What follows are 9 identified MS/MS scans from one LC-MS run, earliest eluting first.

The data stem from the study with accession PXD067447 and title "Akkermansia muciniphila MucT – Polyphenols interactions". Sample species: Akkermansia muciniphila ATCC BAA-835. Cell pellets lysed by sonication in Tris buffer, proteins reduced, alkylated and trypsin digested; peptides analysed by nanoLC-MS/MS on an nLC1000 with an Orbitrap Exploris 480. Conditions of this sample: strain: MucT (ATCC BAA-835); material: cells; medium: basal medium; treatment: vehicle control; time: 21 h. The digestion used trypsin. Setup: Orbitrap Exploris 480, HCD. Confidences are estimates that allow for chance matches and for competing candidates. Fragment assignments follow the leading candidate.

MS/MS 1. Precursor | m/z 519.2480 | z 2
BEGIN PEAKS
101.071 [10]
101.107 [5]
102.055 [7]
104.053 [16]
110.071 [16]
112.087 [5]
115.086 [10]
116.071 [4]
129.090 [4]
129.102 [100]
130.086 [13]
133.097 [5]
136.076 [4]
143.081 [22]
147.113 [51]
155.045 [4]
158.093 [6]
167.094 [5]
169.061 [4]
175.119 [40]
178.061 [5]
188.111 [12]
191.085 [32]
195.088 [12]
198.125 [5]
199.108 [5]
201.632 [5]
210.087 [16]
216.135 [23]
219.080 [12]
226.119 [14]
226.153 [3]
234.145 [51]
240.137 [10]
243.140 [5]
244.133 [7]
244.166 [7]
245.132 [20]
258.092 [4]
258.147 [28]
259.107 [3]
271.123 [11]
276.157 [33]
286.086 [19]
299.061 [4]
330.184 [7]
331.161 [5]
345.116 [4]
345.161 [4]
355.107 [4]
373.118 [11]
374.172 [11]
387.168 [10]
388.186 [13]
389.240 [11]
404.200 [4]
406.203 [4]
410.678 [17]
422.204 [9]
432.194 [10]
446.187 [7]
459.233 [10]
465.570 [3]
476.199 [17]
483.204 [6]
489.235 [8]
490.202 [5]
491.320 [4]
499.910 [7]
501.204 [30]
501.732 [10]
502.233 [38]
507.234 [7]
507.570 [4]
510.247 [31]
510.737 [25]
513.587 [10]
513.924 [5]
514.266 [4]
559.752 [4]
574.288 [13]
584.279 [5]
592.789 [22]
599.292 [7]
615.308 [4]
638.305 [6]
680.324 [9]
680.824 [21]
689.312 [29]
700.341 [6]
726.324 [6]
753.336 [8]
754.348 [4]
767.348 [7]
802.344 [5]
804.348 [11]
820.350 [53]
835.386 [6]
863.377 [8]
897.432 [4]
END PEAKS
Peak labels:
mz,ion
175.119,y1 +R
638.305,y4 +YYH
753.336,y5 +D
726.324,b5
863.377,b6 +H
432.194,b6++
158.093,y1-NH3
101.071,a1
835.386,a6
510.247,precursor-H2O++
510.737,precursor-NH3++
110.071,immonium H
112.087,immonium R-NH3
136.076,immonium Y
Match: QRDYYHR (prob. 0.90)
Formula: C45H64N16O13; Calculated mass: 1036.4839 Da; Precursor error: -2.3 ppm; From protein: Alpha-1,3-galactosidase B (glaB, B2UNU8); Order taken from the database: Q1-R2

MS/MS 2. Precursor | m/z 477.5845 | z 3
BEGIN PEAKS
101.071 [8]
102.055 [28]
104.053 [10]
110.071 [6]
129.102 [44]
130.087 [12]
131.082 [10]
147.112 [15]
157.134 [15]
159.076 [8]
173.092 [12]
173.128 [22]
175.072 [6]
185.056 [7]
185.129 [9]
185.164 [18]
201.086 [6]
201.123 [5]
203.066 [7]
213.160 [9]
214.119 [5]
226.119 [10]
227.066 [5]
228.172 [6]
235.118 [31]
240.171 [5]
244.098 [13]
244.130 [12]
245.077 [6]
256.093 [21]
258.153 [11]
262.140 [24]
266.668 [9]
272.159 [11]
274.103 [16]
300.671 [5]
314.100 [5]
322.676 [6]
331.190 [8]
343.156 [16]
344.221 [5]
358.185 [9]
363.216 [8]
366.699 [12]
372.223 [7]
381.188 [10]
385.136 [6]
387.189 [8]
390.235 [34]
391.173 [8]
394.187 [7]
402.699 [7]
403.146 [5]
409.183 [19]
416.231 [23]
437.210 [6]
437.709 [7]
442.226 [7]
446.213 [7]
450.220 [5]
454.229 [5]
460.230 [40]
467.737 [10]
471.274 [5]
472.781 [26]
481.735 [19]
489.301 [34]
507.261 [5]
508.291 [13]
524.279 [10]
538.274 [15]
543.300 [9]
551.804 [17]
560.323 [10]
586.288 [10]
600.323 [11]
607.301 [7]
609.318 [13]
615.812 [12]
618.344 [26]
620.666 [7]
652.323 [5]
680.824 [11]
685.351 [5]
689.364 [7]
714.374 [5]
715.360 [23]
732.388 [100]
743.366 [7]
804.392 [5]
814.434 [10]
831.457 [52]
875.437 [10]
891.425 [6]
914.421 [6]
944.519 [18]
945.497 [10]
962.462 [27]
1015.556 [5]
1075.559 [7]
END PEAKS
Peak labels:
mz,ion
147.112,y1 +K
615.812,y10++
201.123,b2 +TV
607.301,b10++
129.102,y1-H2O
130.087,y1-NH3
507.261,y8-H2O++
173.128,a2
101.071,immonium Q
102.055,immonium E
Match: TVQAWREQDVAK (prob. 0.90)
Formula: C62H99N19O20; Calculated mass: 1429.7314 Da; Precursor error: +0.2 ppm; From protein: Methionine synthase (Amuc_1961, B2UNQ8); Order taken from the database: T1-V2, Q3-V10
Probable co-eluting peptide: KKMTAEDSALVNEVKDK (4+), giving y2 262.140, y3 390.235, y4 489.301, b5 560.323, y5 618.344, b6 689.364, y6 732.388, b7 804.392, y7 831.457, b8 891.425, b9 962.462

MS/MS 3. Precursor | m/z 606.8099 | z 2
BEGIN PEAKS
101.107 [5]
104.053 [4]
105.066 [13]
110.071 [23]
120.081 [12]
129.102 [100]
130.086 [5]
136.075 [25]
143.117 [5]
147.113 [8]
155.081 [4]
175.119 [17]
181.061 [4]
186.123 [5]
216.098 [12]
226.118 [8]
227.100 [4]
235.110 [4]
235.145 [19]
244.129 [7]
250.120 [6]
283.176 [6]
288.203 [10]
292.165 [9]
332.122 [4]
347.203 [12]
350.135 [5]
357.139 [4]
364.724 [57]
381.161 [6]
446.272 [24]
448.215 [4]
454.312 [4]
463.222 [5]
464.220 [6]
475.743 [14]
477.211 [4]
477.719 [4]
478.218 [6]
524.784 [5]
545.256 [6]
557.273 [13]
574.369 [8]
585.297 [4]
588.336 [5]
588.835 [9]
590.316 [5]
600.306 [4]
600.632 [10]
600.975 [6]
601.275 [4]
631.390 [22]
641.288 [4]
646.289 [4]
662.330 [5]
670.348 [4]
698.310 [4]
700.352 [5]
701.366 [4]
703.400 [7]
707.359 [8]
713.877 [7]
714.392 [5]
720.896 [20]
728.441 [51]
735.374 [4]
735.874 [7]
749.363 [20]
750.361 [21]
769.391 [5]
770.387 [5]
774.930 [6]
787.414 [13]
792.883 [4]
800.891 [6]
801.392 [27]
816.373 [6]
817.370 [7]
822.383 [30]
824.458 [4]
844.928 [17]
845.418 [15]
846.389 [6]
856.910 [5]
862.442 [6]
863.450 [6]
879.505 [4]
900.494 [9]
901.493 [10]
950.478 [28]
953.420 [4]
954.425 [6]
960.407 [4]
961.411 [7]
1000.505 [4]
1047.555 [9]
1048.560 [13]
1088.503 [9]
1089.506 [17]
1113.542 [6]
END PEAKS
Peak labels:
mz,ion
147.113,y1 +K
250.120,y2 +C
381.161,y3 +M
707.359,y6 +VNL
822.383,y7 +D
950.478,y8 +K
475.743,y8++
1113.542,y9 +Y
557.273,y9++
129.102,y1-H2O
130.086,y1-NH3
701.366,b6-H2O
235.145,a2
101.107,immonium K
104.053,immonium M
136.075,immonium Y
Match: VYKDVNLMCK (prob. 0.99)
Formula: C53H89N13O15S2; Calculated mass: 1211.6043 Da; Precursor error: +0.8 ppm; From protein: Arginine--tRNA ligase (argS, B2UPU8); Order taken from the database: V5-L7
Probable co-eluting peptide: KDFSYKFGDPGKVTAR (3+), giving y1 175.119, b2 244.129, y3 347.203, y4 446.272, y5 574.369, y6 631.390, b5 641.288, y7 728.441, b6 769.391, y9 900.494, y10 1047.555, b9 1088.503

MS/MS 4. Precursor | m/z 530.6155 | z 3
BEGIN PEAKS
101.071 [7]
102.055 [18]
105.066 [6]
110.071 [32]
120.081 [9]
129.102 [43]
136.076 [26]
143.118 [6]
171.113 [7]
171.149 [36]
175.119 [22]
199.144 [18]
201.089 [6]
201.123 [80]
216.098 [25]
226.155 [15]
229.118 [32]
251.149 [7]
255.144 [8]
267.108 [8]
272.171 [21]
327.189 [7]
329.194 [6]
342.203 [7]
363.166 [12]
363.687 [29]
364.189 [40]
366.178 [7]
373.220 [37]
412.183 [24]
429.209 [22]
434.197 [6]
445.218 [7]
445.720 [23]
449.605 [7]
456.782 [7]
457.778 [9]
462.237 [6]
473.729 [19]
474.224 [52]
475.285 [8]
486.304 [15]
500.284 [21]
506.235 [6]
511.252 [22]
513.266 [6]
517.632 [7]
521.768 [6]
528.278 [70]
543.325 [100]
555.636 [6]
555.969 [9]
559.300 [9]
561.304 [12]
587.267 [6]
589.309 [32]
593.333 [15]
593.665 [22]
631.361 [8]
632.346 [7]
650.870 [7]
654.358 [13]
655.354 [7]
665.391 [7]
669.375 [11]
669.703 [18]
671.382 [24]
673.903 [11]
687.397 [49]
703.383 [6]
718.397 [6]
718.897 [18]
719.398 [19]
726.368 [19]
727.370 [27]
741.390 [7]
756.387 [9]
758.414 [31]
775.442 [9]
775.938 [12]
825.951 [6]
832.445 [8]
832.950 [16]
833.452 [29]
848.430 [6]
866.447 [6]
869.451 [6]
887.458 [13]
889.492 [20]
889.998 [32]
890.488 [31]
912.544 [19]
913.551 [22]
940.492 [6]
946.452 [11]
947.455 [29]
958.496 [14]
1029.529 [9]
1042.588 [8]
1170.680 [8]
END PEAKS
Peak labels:
mz,ion
175.119,y1 +R
272.171,y2 +P
373.220,y3 +T
486.304,y4 +I
543.325,y5 +G
671.382,y6 +Q
758.414,y7 +S
887.458,y8 +E
958.496,y9 +A
1029.529,y10 +A
199.144,b2 +VV
561.304,b5 +TNF
632.346,b6 +A
703.383,b7 +A
255.144,y2-NH3
654.358,y6-NH3
327.189,y6-H2O++
741.390,y7-NH3
869.451,y8-H2O
940.492,y9-H2O
171.149,a2
363.166,internal TNF
462.237,internal VTNF
101.071,immonium Q
102.055,immonium E
120.081,immonium F
Match: VVTNFAAESQGITPR (prob. 0.99)
Formula: C69H112N20O23; Calculated mass: 1588.8209 Da; Precursor error: +2.4 ppm; From protein: ATPase associated with various cellular activities AAA_3 (Amuc_2119, B2UPQ0); Order taken from the database: T3-F5
Probable co-eluting peptide: KGENVIDILDLHEKEPKPVRGMK (5+), giving b4 429.209, b5 528.278, y6 687.397, b7 756.387, y8 912.544

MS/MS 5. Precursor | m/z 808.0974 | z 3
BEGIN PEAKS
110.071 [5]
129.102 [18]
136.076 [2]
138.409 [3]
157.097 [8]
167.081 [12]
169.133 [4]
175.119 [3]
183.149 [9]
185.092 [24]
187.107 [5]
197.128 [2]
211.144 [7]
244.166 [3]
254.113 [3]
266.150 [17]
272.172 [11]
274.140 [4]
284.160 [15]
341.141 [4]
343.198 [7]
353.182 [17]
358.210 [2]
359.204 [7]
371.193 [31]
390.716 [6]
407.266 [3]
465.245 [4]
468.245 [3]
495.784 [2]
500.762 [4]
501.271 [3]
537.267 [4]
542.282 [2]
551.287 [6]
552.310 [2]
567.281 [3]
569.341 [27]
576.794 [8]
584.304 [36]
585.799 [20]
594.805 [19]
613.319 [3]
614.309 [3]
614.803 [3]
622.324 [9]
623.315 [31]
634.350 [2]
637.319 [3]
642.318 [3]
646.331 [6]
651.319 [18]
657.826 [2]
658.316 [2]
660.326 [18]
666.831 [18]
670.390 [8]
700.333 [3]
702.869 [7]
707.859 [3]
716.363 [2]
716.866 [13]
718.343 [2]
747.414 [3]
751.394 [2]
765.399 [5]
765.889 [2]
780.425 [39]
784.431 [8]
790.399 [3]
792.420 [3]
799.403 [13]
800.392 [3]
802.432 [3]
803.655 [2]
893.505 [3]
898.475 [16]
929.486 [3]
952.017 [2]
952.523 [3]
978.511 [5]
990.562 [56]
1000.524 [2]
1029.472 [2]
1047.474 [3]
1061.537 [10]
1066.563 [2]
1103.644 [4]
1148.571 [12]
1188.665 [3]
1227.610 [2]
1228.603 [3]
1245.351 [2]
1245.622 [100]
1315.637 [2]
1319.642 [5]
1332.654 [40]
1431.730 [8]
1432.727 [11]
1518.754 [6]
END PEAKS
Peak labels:
mz,ion
244.166,y2 +PK
358.210,y3 +N
584.304,y5 +PE
780.425,y7 +PV
390.716,y7++
893.505,y8 +L
990.562,y9 +P
495.784,y9++
1103.644,y10 +I
634.350,b6
792.420,b8 +GT
929.486,b9 +H
465.245,b9++
1000.524,b10 +A
500.762,b10++
551.287,b11++ +T
594.805,b12++ +S
1319.642,b13 +M
660.326,b13++
1432.727,b14 +I
716.866,b14++
765.399,b15++ +P
129.102,y1-H2O
567.281,y5-NH3
542.282,b11-H2O++
585.799,b12-H2O++
651.319,b13-H2O++
707.859,b14-H2O++
343.198,internal ATGI
407.266,internal PLPV
537.267,internal PVPEN
110.071,immonium H
136.076,immonium Y
Match: KYATGIGTHATSMIPLPVPENPK (prob. 0.99)
Formula: C109H176N28O32S; Calculated mass: 2421.2726 Da; Precursor error: -0.9 ppm; From protein: Alpha-1,3-galactosidase B (glaB, B2UNU8); Order taken from the database: K1-I6, G7-T8, P17-V18, P19-E20, P22-K23

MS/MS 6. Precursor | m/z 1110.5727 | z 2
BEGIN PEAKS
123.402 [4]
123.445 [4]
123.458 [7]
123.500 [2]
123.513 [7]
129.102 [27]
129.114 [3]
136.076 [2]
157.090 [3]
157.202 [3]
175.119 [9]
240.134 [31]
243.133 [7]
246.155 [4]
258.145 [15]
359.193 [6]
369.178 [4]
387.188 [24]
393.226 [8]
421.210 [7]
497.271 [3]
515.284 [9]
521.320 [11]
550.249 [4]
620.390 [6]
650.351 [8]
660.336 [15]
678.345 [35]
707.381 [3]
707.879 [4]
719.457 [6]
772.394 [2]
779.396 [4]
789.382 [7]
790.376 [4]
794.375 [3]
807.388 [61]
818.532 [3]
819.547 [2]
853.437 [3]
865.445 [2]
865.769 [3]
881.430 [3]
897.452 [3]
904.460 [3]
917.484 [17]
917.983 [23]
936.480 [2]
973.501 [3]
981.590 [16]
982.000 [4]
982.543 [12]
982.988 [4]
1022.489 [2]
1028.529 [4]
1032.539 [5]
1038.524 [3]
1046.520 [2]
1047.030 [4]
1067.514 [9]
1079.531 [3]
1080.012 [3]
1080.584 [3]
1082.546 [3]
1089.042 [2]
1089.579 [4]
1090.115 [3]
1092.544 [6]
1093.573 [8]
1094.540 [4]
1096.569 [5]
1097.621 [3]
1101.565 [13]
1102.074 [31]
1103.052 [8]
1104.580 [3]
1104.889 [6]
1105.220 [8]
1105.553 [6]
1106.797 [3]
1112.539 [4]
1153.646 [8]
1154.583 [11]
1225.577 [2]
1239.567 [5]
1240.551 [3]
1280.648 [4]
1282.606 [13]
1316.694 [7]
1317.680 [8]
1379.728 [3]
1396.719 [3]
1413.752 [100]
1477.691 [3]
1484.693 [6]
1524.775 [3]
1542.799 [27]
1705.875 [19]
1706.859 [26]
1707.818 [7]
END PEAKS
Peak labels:
mz,ion
175.119,y1 +R
246.155,y2 +A
393.226,y3 +F
521.320,y4 +K
620.390,y5 +V
719.457,y6 +V
818.532,y7 +V
981.590,y8 +Y
1153.646,y10 +GD
1316.694,y11 +Y
1413.752,y12 +P
707.381,y12++
1542.799,y13 +E
1705.875,y14 +Y
853.437,y14++
917.484,y15++ +K
982.000,y16++ +E
258.145,b3 +GSL
387.188,b4 +E
515.284,b5 +K
678.345,b6 +Y
807.388,b7 +E
1067.514,b9 +PY
1239.567,b11 +GD
650.351,y11-NH3++
1396.719,y12-NH3
1524.775,y13-H2O
973.501,y16-NH3++
240.134,b3-H2O
369.178,b4-H2O
497.271,b5-H2O
660.336,b6-H2O
789.382,b7-H2O
790.376,b7-NH3
359.193,a4
779.396,a7
1101.565,precursor-H2O++
1102.074,precursor-NH3++
243.133,internal LE
421.210,internal EKY
550.249,internal EKYE
129.114,immonium R
136.076,immonium Y
707.879,y12++ M+1
917.983,y15++ M+1
Match: GSLEKYEPYGDYVVVKFAR (prob. 0.99)
Formula: C104H154N24O30; Calculated mass: 2219.1263 Da; Precursor error: +2.1 ppm; Order taken from the database: G1-L3, G10-D11

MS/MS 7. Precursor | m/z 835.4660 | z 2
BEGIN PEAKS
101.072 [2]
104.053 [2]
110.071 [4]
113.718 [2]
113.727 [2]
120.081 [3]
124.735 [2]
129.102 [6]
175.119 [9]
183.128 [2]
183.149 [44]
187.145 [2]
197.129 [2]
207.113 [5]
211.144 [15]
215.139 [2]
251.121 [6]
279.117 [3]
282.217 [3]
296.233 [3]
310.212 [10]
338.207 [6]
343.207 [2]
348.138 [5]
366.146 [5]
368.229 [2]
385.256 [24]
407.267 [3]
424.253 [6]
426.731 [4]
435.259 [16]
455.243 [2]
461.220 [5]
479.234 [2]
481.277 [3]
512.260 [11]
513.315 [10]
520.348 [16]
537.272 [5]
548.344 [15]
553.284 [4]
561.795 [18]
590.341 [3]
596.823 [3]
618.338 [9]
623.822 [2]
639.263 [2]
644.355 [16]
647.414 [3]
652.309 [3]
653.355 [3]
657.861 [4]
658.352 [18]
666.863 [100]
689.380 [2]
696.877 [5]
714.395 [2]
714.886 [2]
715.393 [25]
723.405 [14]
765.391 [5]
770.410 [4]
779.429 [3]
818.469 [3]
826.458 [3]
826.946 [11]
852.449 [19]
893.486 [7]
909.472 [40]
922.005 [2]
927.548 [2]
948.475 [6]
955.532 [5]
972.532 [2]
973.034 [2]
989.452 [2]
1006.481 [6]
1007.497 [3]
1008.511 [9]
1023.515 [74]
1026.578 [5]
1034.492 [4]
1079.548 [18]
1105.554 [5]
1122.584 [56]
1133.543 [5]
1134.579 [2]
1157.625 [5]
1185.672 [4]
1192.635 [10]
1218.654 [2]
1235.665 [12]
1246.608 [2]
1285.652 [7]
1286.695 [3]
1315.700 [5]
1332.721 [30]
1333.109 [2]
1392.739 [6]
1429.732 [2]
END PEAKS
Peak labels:
mz,ion
175.119,y1 +R
385.256,y3 +PL
513.315,y4 +Q
644.355,y5 +M
715.393,y6 +A
852.449,y7 +H
426.731,y7++
909.472,y8 +G
455.243,y8++
1023.515,y9 +N
512.260,y9++
1122.584,y10 +V
561.795,y10++
1235.665,y11 +I
618.338,y11++
1332.721,y12 +P
666.863,y12++
723.405,y13++ +L
338.207,b3 +(pyro)-QIL
435.259,b4 +P
548.344,b5 +I
647.414,b6 +V
818.469,b8 +NG
955.532,b9 +H
1026.578,b10 +A
368.229,y3-NH3
1006.481,y9-NH3
1105.554,y10-NH3
553.284,y10-NH3++
1315.700,y12-NH3
658.352,y12-NH3++
714.886,y13-NH3++
207.113,b2-H2O
197.129,a2
310.212,a3
407.267,a4
520.348,a5
826.458,precursor-H2O++
826.946,precursor-NH3++
183.149,internal LP-CO
211.144,internal LP
424.253,internal PIVN
481.277,internal PIVNG
101.072,immonium Q
104.053,immonium M
110.071,immonium H
Match: (pyro)-QILPIVNGHAMQPLR (prob. 0.99)
Formula: C75H124N22O19S; Calculated mass: 1668.9134 Da; Precursor error: +2.4 ppm; From protein: Uncharacterized protein (Amuc_0464, B2UNJ0); Order taken from the database: Q1-I2, P13-L14
Probable co-eluting peptide: MFSLLADKLDNTFR (2+), giving b2 279.117, b3 366.146, b4 479.234, y5 652.309, y6 765.391, y7 893.486, y8 1008.511, y9 1079.548, b10 1134.579, y10 1192.635, y12 1392.739

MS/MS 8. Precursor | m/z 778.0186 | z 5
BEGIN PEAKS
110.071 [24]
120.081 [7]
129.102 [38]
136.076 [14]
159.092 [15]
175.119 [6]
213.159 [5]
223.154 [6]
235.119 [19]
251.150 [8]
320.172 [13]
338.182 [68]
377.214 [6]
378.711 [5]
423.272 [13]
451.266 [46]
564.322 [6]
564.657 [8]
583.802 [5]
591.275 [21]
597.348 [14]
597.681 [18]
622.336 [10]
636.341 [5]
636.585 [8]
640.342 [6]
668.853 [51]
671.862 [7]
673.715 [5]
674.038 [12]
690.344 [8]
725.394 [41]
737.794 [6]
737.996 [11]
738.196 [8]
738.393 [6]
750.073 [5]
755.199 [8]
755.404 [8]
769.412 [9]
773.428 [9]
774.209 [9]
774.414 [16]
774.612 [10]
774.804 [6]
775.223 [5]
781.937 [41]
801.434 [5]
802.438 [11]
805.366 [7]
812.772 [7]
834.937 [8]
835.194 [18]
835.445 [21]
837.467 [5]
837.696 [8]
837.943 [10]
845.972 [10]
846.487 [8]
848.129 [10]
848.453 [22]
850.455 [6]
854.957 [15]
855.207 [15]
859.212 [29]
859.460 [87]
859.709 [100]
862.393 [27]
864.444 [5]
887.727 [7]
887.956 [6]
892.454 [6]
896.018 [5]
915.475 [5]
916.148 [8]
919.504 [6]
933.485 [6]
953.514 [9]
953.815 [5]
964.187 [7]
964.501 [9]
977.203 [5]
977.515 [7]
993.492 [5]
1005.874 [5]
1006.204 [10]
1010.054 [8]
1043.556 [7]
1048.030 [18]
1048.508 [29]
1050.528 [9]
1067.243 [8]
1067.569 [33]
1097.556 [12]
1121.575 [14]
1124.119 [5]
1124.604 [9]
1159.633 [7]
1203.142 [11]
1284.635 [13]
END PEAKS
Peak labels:
mz,ion
175.119,y1 +R
377.214,y3 +TT
583.802,y11++
640.342,y12++ +L
668.853,y13++ +G
725.394,y14++ +L
781.937,y15++ +L
845.972,y16++ +K
564.322,y16+++
636.341,y18+++ +DT
916.148,y27+++
953.815,y28+++ +L
977.515,y29+++ +A
338.182,b3 +ISH
451.266,b4 +I
378.711,b7++ +PHA
622.336,b12++
671.862,b13++ +V
933.485,b18++
1048.030,b21++ +GGD
773.428,y15-NH3++
837.467,y16-NH3++
320.172,b3-H2O
738.393,b7-H2O
423.272,a4
774.414,precursor-H2O^5
774.612,precursor-NH3^5
110.071,immonium H
120.081,immonium F
564.657,y16+++ M+1
Match: ISHIPHALSALCVHSALDGGDTKLLGLVSAGGFRDTTR (prob. 0.99)
Formula: C169H277N51O52S; Calculated mass: 3885.0319 Da; Precursor error: +6.3 ppm; From protein: Prephenate dehydrogenase/arogenate dehydrogenase family protein (CXU09_04225, A0AAP8T9P2); Order taken from the database: I1-H3, P5-A7, L8-S9, H14-D18, V28-D35

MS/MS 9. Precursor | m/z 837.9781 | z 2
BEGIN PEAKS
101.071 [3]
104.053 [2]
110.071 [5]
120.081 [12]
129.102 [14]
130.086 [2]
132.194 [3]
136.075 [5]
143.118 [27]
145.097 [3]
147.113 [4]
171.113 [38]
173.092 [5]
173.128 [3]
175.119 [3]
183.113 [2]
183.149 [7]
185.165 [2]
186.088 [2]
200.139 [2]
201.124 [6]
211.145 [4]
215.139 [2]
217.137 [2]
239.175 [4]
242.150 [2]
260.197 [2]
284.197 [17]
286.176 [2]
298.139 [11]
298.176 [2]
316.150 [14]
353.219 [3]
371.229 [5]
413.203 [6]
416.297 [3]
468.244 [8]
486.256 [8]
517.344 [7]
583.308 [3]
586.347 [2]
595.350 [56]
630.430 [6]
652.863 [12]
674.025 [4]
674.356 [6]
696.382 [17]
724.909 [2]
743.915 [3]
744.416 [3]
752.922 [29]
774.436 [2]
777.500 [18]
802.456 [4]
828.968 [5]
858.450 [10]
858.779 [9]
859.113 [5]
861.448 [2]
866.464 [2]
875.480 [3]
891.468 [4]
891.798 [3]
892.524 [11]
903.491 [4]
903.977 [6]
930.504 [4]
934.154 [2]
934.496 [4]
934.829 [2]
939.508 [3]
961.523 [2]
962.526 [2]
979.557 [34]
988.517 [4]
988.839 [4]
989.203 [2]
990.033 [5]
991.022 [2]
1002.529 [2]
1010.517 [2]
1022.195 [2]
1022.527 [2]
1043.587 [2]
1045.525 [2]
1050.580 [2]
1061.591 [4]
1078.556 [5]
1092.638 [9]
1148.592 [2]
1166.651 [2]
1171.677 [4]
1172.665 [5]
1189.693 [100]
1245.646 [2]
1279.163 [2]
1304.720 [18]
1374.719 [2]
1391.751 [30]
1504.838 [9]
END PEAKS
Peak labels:
mz,ion
147.113,y1 +K
260.197,y2 +L
416.297,y3 +R
517.344,y4 +T
630.430,y5 +L
777.500,y6 +F
892.524,y7 +D
979.557,y8 +S
1092.638,y9 +I
1189.693,y10 +P
595.350,y10++
1304.720,y11 +D
652.863,y11++
1391.751,y12 +S
1504.838,y13 +L
752.922,y13++
802.456,y14++ +V
171.113,b2 +AV
284.197,b3 +L
371.229,b4 +S
486.256,b5 +D
583.308,b6 +P
1045.525,b10
129.102,y1-H2O
130.086,y1-NH3
962.526,y8-NH3
1171.677,y10-H2O
1172.665,y10-NH3
586.347,y10-H2O++
1374.719,y12-NH3
743.915,y13-H2O++
353.219,b4-H2O
468.244,b5-H2O
143.118,a2
828.968,precursor-H2O++
173.128,internal LS-CO
183.113,internal LS-H2O
183.149,internal PI-CO
201.124,internal LS
211.145,internal PI
215.139,internal LT
298.139,internal LSD-H2O
298.176,internal PIS
316.150,internal LSD
413.203,internal LSDP
120.081,immonium F
744.416,y13-H2O++ M+1
Match: AVLSDPISDFLTRLK (prob. 0.99)
Formula: C76H127N19O23; Calculated mass: 1673.9352 Da; Precursor error: +3.8 ppm; From protein: Small ribosomal subunit protein uS8 (rpsH, B2UQM4); Order taken from the database: none